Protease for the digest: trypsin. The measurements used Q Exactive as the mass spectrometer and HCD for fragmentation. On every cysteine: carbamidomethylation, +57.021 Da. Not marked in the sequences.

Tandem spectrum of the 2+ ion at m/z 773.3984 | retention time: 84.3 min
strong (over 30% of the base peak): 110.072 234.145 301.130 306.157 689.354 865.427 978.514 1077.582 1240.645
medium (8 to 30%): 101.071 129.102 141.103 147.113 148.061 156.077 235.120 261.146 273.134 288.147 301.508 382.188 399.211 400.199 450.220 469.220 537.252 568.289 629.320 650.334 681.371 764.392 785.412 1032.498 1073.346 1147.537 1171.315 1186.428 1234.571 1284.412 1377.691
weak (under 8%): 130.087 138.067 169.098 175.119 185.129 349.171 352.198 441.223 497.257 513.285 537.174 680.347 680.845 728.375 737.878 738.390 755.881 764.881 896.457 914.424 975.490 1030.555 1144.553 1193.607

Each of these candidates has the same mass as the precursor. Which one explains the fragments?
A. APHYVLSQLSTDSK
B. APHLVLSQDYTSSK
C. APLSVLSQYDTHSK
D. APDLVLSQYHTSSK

Best fit: A

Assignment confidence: 99%
Fragment matches: Imm-Q = 101.07 | Imm-H = 110.07 | y1-H2O = 129.10 | y1-NH3 = 130.09 | a2 = 141.10 | y1 = 147.11 | b2 = 169.10 | y2 = 234.15 | internal-PH = 235.12 | internal-HY-CO = 273.13 | b3-H2O = 288.15 | internal-HY = 301.13 | b3 = 306.16 | y3 = 349.17 | internal-HYV = 400.20 | a4 = 441.22 | y4 = 450.22 | b4 = 469.22 | internal-HYVL = 513.29 | y5 = 537.25 | b5 = 568.29 | y6 = 650.33 | y12-H2O 2+ = 680.35 | y12-NH3 2+ = 680.85 | b6 = 681.37 | y12 2+ = 689.35 | y13 2+ = 737.88 | precursor-H2O 2+ = 764.39 | precursor-NH3 2+ = 764.88 | y8 = 865.43 | b8 = 896.46 | y9 = 978.51 | y10 = 1077.58 | y11 = 1240.65 | y12 = 1377.69